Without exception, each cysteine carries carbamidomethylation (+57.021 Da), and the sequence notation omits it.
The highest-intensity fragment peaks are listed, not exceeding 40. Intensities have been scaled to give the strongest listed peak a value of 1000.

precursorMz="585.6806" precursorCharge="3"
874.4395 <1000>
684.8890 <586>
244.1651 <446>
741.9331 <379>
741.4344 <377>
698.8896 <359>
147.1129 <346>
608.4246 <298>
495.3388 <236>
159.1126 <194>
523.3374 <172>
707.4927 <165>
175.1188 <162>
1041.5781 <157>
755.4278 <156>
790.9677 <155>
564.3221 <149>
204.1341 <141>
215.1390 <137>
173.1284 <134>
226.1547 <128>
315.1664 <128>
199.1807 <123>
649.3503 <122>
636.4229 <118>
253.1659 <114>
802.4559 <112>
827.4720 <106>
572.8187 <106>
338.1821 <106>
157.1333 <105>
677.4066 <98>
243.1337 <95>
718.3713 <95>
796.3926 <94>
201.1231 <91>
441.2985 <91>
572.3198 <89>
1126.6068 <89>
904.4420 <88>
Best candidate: IIRDNFDLRPGVIVK
Match confidence: probable
Also possible: none in contention
Modified residues: none; Chemical formula: C80H135N23O21; Theoretical neutral mass: 1754.0203 Da; Intensity explained: 32%; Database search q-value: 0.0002; Protein match: S-adenosylmethionine synthase (MMYC01_209380, A0A175VQG1); Residues: 358-372
Annotation: y1 +K 147.1129, y8(2+) 441.2985, b7 874.4395, b9(2+) +LR 572.3198, b11(2+) +PG 649.3503, b12(2+) +V 698.8896, b13(2+) +I 755.4278, b9-NH3 1126.6068, a2 199.1807, b9(2+) 13C 572.8187

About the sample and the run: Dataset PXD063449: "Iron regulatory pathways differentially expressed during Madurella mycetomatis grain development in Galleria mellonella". Sample species: Madurella mycetomatis. Madurella mycetomatis grain formation was studied in a Galleria mellonella larval infection model by transcriptomics. Experimental condition: strain: MM55; material: mycelia; treatment: iron limitation; time: 7 days; medium: iron-deplete yeast nitrogen base with glucose and glutamine, pH 6.5; extract: SDS lysate, FASP tryptic digest. Digestion enzyme: trypsin. Instrument used: Q Exactive. Fragmentation used: HCD.